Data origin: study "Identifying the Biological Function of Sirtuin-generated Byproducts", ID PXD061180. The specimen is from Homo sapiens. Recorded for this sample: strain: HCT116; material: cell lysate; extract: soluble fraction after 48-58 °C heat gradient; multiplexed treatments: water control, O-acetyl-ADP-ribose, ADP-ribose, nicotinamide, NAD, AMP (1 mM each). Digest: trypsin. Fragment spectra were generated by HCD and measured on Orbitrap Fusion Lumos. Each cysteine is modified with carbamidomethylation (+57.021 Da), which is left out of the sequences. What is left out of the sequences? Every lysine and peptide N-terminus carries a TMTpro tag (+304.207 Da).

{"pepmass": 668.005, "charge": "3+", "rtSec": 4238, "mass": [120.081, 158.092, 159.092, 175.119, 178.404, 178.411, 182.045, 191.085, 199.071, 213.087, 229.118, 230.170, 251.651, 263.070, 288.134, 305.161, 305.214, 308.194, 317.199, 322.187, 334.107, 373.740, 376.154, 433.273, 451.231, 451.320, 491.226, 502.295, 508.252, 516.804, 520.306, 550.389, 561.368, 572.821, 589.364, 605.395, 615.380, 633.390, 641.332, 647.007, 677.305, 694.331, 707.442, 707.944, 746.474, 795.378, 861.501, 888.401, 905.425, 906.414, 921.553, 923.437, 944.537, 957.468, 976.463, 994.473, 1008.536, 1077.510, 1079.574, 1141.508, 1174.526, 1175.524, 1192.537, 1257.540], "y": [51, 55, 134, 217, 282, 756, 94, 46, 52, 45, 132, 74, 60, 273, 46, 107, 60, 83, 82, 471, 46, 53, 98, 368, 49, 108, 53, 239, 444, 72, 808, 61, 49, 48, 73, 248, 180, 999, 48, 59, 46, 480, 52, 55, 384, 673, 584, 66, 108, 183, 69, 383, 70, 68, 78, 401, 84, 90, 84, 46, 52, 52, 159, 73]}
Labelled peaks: 120.081 is imm(F), 158.092 is y1-NH3, 159.092 is imm(W), 175.119 is y1, 229.118 is internal LD, 263.070 is internal DM[+15.9949], 288.134 is internal TW, 305.161 is y2-NH3, 305.214 is cleaved tag, 322.187 is y2, 334.107 is internal DM[+15.9949]A, 376.154 is internal LDM[+15.9949], 433.273 is b1, 451.231 is y3, 491.226 is y4-NH3, 502.295 is b2-H2O, 508.252 is y4, 520.306 is b2, 605.395 is a3, 615.380 is b3-H2O, 633.390 is b3, 677.305 is y5-NH3, 694.331 is y5, 746.474 is b4, 795.378 is y6, 861.501 is b5, 905.425 is y7-H2O, 906.414 is y7-NH3, 923.437 is y7, 944.537 is b6-CH4SO, 976.463 is y8-H2O, 994.473 is y8, 1008.536 is b6, 1077.510 is y9-CH4SO, 1079.574 is b7, 1141.508 is y9, 1192.537 is y10-CH4SO
Putative peptide: QSLLDM[+15.9949]AQTWGEFR (99%)
PTMs: oxidation on M6
Calculated mass: 2000.9951 Da
Source protein: Branched-chain-amino-acid aminotransferase, mitochondrial (BCAT2, O15382)
Residues: 299-312
Protein's organism: Homo sapiens
Measured neutral mass: 2000.993 Da
Stretches of unproven order: none